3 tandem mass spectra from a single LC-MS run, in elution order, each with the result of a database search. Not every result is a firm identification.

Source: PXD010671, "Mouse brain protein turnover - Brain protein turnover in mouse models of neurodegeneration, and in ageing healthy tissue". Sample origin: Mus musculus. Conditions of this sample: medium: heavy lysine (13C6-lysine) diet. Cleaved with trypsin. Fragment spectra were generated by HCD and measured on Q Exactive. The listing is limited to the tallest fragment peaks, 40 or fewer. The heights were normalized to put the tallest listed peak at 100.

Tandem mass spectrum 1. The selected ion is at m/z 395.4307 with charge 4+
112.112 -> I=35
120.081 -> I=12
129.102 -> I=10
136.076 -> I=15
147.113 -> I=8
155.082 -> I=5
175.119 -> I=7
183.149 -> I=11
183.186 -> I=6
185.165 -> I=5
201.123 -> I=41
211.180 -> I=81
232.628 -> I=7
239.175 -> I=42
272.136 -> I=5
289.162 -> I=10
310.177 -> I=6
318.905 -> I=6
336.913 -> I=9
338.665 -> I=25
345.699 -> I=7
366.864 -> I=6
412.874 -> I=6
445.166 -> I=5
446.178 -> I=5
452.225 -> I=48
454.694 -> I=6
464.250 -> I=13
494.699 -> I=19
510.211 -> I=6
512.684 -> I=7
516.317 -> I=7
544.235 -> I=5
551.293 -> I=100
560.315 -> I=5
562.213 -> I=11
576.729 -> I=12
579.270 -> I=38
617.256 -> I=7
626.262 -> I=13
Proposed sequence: VDLVDESGYVPGYK and a calcium ion in place of two protons (+37.947 Da), position not fixed by the fragments (tentative)
Annotation:
112.112 -> I=35 "n/a"
120.081 -> I=12 "n/a"
129.102 -> I=10 "y1-18"
136.076 -> I=15 "immonium Y"
147.113 -> I=8 "y1"
155.082 -> I=5 "n/a"
175.119 -> I=7 "n/a"
183.149 -> I=11 "n/a"
183.186 -> I=6 "n/a"
185.165 -> I=5 "n/a"
201.123 -> I=41 "n/a"
211.180 -> I=81 "n/a"
232.628 -> I=7 "y4^2+"
239.175 -> I=42 "n/a"
272.136 -> I=5 "n/a"
289.162 -> I=10 "n/a"
310.177 -> I=6 "y2"
318.905 -> I=6 "n/a"
336.913 -> I=9 "n/a"
338.665 -> I=25 "n/a"
345.699 -> I=7 "n/a"
366.864 -> I=6 "n/a"
412.874 -> I=6 "n/a"
445.166 -> I=5 "n/a"
446.178 -> I=5 "n/a"
452.225 -> I=48 "n/a"
454.694 -> I=6 "n/a"
464.250 -> I=13 "y4"
494.699 -> I=19 "n/a"
510.211 -> I=6 "y9-18^2+"
512.684 -> I=7 "n/a"
516.317 -> I=7 "n/a"
544.235 -> I=5 "n/a"
551.293 -> I=100 "n/a"
560.315 -> I=5 "n/a"
562.213 -> I=11 "n/a"
576.729 -> I=12 "y10^2+"
579.270 -> I=38 "n/a"
617.256 -> I=7 "y11-18^2+"
626.262 -> I=13 "y11^2+"

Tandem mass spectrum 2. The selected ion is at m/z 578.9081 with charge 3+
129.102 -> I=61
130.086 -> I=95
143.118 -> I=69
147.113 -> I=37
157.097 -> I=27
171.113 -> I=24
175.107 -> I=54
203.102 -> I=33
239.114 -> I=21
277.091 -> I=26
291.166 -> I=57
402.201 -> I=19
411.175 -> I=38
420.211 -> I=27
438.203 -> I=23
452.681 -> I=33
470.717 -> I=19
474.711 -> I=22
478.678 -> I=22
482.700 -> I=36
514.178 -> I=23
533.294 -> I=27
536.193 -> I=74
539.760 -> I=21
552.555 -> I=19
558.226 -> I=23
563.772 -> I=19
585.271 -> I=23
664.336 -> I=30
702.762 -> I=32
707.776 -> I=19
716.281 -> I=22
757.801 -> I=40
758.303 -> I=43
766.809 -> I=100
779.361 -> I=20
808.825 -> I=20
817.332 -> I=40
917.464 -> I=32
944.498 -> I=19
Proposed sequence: TTTNEELEDMLESGK + a potassium ion in place of a proton (+37.956 Da) (site open) (fairly confident)
Annotation:
129.102 -> I=61 "y1-18"
130.086 -> I=95 "y1-17"
143.118 -> I=69 "n/a"
147.113 -> I=37 "y1"
157.097 -> I=27 "n/a"
171.113 -> I=24 "n/a"
175.107 -> I=54 "a2"
203.102 -> I=33 "b2"
239.114 -> I=21 "n/a"
277.091 -> I=26 "n/a"
291.166 -> I=57 "y3"
402.201 -> I=19 "y4-18"
411.175 -> I=38 "n/a"
420.211 -> I=27 "y4"
438.203 -> I=23 "n/a"
452.681 -> I=33 "n/a"
470.717 -> I=19 "n/a"
474.711 -> I=22 "n/a"
478.678 -> I=22 "n/a"
482.700 -> I=36 "n/a"
514.178 -> I=23 "n/a"
533.294 -> I=27 "y5"
536.193 -> I=74 "n/a"
539.760 -> I=21 "n/a"
552.555 -> I=19 "n/a"
558.226 -> I=23 "n/a"
563.772 -> I=19 "n/a"
585.271 -> I=23 "n/a"
664.336 -> I=30 "y6"
702.762 -> I=32 "n/a"
707.776 -> I=19 "y12-17^2+"
716.281 -> I=22 "y12^2+"
757.801 -> I=40 "y13-18^2+"
758.303 -> I=43 "y13-17^2+"
766.809 -> I=100 "y13^2+"
779.361 -> I=20 "y7"
808.825 -> I=20 "y14-17^2+"
817.332 -> I=40 "y14^2+"
917.464 -> I=32 "n/a"
944.498 -> I=19 "n/a"

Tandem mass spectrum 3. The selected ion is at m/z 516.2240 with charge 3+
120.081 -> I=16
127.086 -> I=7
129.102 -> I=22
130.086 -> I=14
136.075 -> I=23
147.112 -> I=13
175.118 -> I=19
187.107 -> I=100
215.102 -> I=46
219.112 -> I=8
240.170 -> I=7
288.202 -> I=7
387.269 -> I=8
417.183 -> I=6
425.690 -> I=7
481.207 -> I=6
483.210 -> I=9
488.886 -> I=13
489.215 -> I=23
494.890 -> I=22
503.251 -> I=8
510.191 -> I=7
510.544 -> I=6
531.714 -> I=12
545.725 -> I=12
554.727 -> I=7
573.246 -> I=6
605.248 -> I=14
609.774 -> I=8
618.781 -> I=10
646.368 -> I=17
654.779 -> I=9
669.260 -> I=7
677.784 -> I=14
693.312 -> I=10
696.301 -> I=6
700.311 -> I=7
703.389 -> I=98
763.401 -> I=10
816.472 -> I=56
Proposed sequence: M(ox)YKEEGLNAFYK + a calcium ion in place of two protons (+37.947 Da) (site open) (tentative)
Annotation:
120.081 -> I=16 "immonium F"
127.086 -> I=7 "n/a"
129.102 -> I=22 "y1-18"
130.086 -> I=14 "y1-17"
136.075 -> I=23 "immonium Y"
147.112 -> I=13 "y1"
175.118 -> I=19 "n/a"
187.107 -> I=100 "n/a"
215.102 -> I=46 "n/a"
219.112 -> I=8 "n/a"
240.170 -> I=7 "n/a"
288.202 -> I=7 "n/a"
387.269 -> I=8 "n/a"
417.183 -> I=6 "n/a"
425.690 -> I=7 "n/a"
481.207 -> I=6 "y8-18^2+"
483.210 -> I=9 "n/a"
488.886 -> I=13 "n/a"
489.215 -> I=23 "n/a"
494.890 -> I=22 "precursor-64^3+"
503.251 -> I=8 "n/a"
510.191 -> I=7 "b8^2+"
510.544 -> I=6 "precursor-17^3+"
531.714 -> I=12 "n/a"
545.725 -> I=12 "y9-18^2+"
554.727 -> I=7 "y9^2+"
573.246 -> I=6 "n/a"
605.248 -> I=14 "n/a"
609.774 -> I=8 "y10-18^2+"
618.781 -> I=10 "y10^2+"
646.368 -> I=17 "n/a"
654.779 -> I=9 "n/a"
669.260 -> I=7 "n/a"
677.784 -> I=14 "n/a"
693.312 -> I=10 "n/a"
696.301 -> I=6 "n/a"
700.311 -> I=7 "y11^2+"
703.389 -> I=98 "n/a"
763.401 -> I=10 "n/a"
816.472 -> I=56 "n/a"